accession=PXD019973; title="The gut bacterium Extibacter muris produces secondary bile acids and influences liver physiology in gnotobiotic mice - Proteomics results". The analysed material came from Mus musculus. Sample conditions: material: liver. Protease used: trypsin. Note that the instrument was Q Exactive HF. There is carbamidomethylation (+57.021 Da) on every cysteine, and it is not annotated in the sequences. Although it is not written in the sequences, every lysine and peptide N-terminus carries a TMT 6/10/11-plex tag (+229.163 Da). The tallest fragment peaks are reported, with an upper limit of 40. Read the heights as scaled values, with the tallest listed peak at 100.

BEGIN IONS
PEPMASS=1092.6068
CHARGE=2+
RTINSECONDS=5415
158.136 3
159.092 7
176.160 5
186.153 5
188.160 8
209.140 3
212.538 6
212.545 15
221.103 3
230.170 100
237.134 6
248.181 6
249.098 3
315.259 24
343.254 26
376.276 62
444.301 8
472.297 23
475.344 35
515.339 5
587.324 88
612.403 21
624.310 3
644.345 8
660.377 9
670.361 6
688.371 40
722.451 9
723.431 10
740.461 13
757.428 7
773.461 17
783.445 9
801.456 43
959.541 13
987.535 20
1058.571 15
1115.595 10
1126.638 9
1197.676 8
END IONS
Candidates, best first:
#1 LEDTLWAGLTDQHVK (prob. 0.99)
Mods: only the fixed ones
Matched intensity: 89%
Bond coverage: 12 of 14
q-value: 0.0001
From protein: 3-ketoacyl-CoA thiolase, mitochondrial (Acaa2, Q8BWT1)
Residues: 144-158
Precursor neutral mass: 2183.199 Da
Peaks accounted for: 159.092 is Imm-W; 209.140 is internal-HV-CO; 230.170 is cleaved tag; 237.134 is internal-HV; 315.259 is a1; 343.254 is b1; 376.276 is y1; 444.301 is a2; 472.297 is b2; 475.344 is y2; 587.324 is b3; 612.403 is y3; 660.377 is a4; 670.361 is b4-H2O; 688.371 is b4; 722.451 is y4-H2O; 723.431 is y4-NH3; 740.461 is y4; 773.461 is a5; 783.445 is b5-H2O; 801.456 is b5; 959.541 is a6; 987.535 is b6; 1058.571 is b7; 1115.595 is b8; 1126.638 is y8; 1197.676 is y9